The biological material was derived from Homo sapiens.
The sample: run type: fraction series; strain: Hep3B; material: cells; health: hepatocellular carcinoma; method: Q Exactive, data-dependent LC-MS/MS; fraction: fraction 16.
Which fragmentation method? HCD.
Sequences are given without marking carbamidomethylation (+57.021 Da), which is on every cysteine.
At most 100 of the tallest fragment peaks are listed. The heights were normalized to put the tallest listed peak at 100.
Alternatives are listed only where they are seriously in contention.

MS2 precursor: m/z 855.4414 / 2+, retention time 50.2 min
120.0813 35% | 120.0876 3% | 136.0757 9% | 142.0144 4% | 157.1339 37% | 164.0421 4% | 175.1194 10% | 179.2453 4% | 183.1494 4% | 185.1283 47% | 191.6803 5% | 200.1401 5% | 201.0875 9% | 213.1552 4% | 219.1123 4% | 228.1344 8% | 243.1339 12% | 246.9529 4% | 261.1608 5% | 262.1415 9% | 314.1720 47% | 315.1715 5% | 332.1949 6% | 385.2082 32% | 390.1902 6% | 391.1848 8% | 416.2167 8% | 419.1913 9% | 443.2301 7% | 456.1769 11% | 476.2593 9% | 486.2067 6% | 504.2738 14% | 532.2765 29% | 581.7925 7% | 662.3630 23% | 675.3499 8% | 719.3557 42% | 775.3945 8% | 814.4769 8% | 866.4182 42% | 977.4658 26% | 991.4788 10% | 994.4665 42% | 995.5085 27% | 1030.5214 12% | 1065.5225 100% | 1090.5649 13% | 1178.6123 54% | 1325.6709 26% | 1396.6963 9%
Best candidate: ALEAFLAQFSQLEDK
Certainty: confident
Competing matches: none
Theoretical neutral mass: 1708.8672 Da
Precursor error: +0.6 ppm
Stretches of unproven order: A1-L2, S10-Q11, D14-K15
Ion assignments: immonium F (120.0813); a2+ (157.1339); b2+ (185.1283); internal-EA (201.0875); internal-AF (219.1123); internal-LE (243.1339); internal-FL (261.1608); y2+ (262.1415); b3+ (314.1720); internal-AFL (332.1949); b4+ (385.2082); y3+ (391.1848); y4+ (504.2738); b5+ (532.2765); y6+ (719.3557); y7+ (866.4182); y8-NH3+ (977.4658); y8+ (994.4665); y9+ (1065.5225); y10+ (1178.6123); y11+ (1325.6709); y12+ (1396.6963)